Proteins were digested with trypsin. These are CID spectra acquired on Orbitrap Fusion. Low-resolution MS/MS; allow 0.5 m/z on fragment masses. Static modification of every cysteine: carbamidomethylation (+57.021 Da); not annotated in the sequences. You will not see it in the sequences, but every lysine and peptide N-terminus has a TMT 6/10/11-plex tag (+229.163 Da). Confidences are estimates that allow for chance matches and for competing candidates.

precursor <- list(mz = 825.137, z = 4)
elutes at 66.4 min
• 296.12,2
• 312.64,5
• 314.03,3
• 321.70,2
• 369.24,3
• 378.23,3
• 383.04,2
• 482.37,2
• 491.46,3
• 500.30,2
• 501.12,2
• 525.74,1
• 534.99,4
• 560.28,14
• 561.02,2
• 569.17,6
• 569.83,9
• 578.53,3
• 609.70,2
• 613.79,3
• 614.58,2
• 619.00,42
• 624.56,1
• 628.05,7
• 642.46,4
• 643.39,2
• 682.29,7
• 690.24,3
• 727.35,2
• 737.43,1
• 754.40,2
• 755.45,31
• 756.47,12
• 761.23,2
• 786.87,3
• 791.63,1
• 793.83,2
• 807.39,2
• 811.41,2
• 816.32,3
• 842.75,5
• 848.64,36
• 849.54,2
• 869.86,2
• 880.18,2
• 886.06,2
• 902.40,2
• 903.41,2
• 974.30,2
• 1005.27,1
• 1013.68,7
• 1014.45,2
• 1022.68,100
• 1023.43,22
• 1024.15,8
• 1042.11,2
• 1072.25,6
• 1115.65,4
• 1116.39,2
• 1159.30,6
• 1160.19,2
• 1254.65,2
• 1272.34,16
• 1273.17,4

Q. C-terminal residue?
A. R (arginine).

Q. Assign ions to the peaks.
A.
- 378.23: b5 2+
- 578.53: b9 2+
- 619.00: b10-H2O 2+
- 628.05: b10 2+
- 642.46: b4
- 643.39: b4 isotope
- 682.29: y19 3+
- 690.24: y6
- 755.45: b5
- 756.47: b5 isotope
- 816.32: y23 3+
- 848.64: b15 2+ or y24 3+
- 902.40: y8
- 1013.68: y19-H2O 2+
- 1022.68: y19 2+
- 1072.25: y20 2+
- 1115.65: y21 2+
- 1159.30: y22 2+
- 1254.65: b10
- 1272.34: y24 2+

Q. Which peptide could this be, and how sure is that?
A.
* TSHSLPESSVPSTVGCSSQHTPDQANSDR [99%]

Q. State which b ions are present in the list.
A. b4, b5, b9 and b10.

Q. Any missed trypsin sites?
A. None were missed.